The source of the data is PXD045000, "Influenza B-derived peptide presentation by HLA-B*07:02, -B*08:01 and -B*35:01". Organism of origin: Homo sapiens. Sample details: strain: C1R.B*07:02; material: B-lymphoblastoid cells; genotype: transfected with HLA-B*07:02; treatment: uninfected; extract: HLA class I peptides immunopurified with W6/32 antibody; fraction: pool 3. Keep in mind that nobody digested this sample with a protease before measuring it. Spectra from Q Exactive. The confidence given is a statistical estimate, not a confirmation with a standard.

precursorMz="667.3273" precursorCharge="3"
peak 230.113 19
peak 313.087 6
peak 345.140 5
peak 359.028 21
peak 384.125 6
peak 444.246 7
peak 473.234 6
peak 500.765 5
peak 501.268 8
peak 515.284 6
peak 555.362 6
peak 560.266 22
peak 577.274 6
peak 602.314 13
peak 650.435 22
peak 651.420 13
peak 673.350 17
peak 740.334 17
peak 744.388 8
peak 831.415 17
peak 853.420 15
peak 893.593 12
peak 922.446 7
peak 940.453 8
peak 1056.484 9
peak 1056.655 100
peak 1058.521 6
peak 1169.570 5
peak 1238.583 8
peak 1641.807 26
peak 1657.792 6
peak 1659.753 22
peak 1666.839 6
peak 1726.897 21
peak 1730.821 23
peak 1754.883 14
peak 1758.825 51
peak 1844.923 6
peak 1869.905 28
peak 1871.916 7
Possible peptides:
1. LPDNHYLSTQSALSKDPN - near certain, 99%
Intensity explained: 28%
Stretches of unproven order: L1-H5, T9-Q10, P17-N18
Fragment assignments:
peak 230.113 19 y(2)
peak 313.087 6 none
peak 345.140 5 y(3)
peak 359.028 21 none
peak 384.125 6 none
peak 444.246 7 LSKD internal
peak 473.234 6 y(4)
peak 500.765 5 none
peak 501.268 8 none
peak 515.284 6 none
peak 555.362 6 none
peak 560.266 22 y(5)
peak 577.274 6 b(5)
peak 602.314 13 none
peak 650.435 22 none
peak 651.420 13 none
peak 673.350 17 y(6)
peak 740.334 17 b(6)
peak 744.388 8 y(7)
peak 831.415 17 y(8)
peak 853.420 15 b(7)
peak 893.593 12 none
peak 922.446 7 b(8)-H2O
peak 940.453 8 b(8)
peak 1056.484 9 none
peak 1056.655 100 none
peak 1058.521 6 none
peak 1169.570 5 none
peak 1238.583 8 b(11)-H2O
peak 1641.807 26 none
peak 1657.792 6 y(15)-NH3
peak 1659.753 22 none
peak 1666.839 6 none
peak 1726.897 21 none
peak 1730.821 23 none
peak 1754.883 14 none
peak 1758.825 51 none
peak 1844.923 6 none
peak 1869.905 28 none
peak 1871.916 7 none